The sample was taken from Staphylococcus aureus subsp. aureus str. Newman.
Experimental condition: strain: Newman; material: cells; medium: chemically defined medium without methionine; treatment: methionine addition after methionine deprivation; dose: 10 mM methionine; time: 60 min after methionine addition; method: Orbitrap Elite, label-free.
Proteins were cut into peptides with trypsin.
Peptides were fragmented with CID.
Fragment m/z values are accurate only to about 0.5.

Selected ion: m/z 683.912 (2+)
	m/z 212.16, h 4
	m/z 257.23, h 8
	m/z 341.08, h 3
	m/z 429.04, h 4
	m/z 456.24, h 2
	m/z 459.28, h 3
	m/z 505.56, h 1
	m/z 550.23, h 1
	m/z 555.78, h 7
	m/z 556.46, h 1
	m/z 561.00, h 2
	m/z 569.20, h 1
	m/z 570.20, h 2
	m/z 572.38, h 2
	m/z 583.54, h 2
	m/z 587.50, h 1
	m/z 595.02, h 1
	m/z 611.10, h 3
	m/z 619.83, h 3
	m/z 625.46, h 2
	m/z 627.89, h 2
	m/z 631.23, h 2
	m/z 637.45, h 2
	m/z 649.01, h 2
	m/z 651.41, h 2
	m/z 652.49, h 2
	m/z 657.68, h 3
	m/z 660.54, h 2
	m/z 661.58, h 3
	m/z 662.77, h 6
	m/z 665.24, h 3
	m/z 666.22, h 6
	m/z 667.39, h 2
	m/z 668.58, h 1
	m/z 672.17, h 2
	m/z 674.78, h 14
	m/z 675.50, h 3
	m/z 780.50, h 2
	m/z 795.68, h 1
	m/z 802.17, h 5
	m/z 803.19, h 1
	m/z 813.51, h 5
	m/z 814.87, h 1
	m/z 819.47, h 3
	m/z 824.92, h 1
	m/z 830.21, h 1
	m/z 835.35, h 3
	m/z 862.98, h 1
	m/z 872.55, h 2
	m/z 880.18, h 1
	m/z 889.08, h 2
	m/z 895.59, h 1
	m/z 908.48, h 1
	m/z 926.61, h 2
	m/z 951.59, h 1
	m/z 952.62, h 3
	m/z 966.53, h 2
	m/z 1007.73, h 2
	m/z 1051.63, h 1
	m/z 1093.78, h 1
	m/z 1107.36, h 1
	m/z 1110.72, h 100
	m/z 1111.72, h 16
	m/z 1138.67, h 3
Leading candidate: [Carbamidomethyl]-AKPSLQIINVAR
Chance of being right: 0.80
Peak annotations: b2 (257.23), y4 (459.28), y10++ (555.78), y5 (572.38), y11++ (619.83), prec-H2O++ (674.78), y7 (813.51), y10 (1110.72), y10 M+1 (1111.72)